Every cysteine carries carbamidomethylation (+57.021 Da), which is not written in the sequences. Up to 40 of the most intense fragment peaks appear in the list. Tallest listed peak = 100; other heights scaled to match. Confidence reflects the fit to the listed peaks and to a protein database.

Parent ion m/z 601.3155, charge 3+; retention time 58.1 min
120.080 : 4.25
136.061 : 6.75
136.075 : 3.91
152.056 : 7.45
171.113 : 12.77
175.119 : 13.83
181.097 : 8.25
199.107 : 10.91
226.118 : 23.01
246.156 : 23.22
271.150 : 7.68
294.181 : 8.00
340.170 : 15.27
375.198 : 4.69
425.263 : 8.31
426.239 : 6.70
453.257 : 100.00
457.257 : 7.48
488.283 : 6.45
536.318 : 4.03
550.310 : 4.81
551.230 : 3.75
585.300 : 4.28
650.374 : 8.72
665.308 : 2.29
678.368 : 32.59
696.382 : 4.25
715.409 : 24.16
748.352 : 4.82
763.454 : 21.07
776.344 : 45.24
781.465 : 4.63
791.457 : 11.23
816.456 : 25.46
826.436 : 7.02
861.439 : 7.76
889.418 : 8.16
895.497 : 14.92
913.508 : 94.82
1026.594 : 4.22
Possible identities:
1) RNS[Phospho]LPQIPTLNLEAR - 99%
Modifications: phosphorylation on S3
Chemical formula: C74H129N24O26P
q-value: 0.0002
Source protein: Protein-tyrosine kinase 2-beta (Ptk2b, Q9QVP9)
Residues: 373-387
Taxon: Mus musculus
Neutral mass: 1800.925 Da
Peak identities:
120.080 : 4.25 ?
136.061 : 6.75 ?
136.075 : 3.91 ?
152.056 : 7.45 ?
171.113 : 12.77 internal PT-CO
175.119 : 13.83 y1
181.097 : 8.25 internal PT-H2O
199.107 : 10.91 internal PT
226.118 : 23.01 internal PQ
246.156 : 23.22 y2
271.150 : 7.68 b2
294.181 : 8.00 ?
340.170 : 15.27 b3-H3PO4
375.198 : 4.69 y3
425.263 : 8.31 ?
426.239 : 6.70 ?
453.257 : 100.00 b4-H3PO4
457.257 : 7.48 y8^2+
488.283 : 6.45 y4
536.318 : 4.03 ?
550.310 : 4.81 b5-H3PO4
551.230 : 3.75 b4
585.300 : 4.28 y5-NH3
650.374 : 8.72 ?
665.308 : 2.29 ?
678.368 : 32.59 b6-H3PO4
696.382 : 4.25 ?
715.409 : 24.16 y6
748.352 : 4.82 a6
763.454 : 21.07 ?
776.344 : 45.24 b6
781.465 : 4.63 ?
791.457 : 11.23 b7-H3PO4
816.456 : 25.46 y7
826.436 : 7.02 ?
861.439 : 7.76 ?
889.418 : 8.16 ?
895.497 : 14.92 y8-H2O
913.508 : 94.82 y8
1026.594 : 4.22 y9

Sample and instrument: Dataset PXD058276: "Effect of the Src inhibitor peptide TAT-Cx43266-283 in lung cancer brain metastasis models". This one is from Mus musculus. The study tests whether the Src inhibitor peptide TAT-Cx43266-283 acts against lung cancer brain metastasis, using cancer stem cells from the murine LLC lung cancer line in vitro and as intracranial implants in immunocompetent mice. Phosphoproteomics of cells or brain tumour tissue was used to find signalling pathways changed by the peptide. The sample: extract: phosphopeptides (titanium dioxide enrichment). enzyme=trypsin. Measurements were performed with Q Exactive as the instrument.